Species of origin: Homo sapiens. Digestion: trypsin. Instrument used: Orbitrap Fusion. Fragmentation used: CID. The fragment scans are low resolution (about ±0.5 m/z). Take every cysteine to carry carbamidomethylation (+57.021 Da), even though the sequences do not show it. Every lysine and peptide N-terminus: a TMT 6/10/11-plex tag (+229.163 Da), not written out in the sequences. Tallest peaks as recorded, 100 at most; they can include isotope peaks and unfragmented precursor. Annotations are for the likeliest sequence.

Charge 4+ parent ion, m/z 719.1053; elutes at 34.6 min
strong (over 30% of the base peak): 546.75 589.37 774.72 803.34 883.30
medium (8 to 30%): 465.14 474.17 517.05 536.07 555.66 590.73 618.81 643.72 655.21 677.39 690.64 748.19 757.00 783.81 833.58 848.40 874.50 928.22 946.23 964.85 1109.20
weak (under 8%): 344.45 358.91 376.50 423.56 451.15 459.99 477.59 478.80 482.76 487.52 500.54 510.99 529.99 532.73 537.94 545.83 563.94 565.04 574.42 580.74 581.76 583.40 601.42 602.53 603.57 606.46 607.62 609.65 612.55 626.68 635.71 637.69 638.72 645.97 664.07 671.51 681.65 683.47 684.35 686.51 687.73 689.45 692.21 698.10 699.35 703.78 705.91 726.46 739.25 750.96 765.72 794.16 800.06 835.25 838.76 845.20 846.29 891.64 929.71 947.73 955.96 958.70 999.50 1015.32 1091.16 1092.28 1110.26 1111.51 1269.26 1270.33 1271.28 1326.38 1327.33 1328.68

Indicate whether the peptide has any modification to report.
No, none.

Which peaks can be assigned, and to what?
606.46 is y3, 546.75 is y5++, 590.73 is y6++, 690.64 is y8++, 774.72 is y10++, 517.05 is y10+++, 803.34 is y11++, 536.07 is y11+++, 883.30 is y12++, 964.85 is y13++, 643.72 is y13+++, 677.39 is y14+++, 601.42 is b3, 946.23 is b6, 1326.38 is b9, 748.19 is b11++, 783.81 is b12++, 699.35 is b4-NH3, 589.37 is y12+++ or y3-NH3, 602.53 is b3 isotope, 607.62 is y3 isotope, 1327.33 is b9 isotope

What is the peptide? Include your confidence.
NPCDETYCGPAAESEKETK
Assignment confidence: firm

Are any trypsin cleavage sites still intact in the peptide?
1 missed: after K16.

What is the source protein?
Carboxypeptidase B (CPB1, P15086), residues 266 to 284.

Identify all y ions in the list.
y3, y5, y6, y8, y10, y11, y12, y13 and y14.

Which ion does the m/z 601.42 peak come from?
That's b3 at m/z 601.42, in other words the first 3 residues (NPC), charge 1+.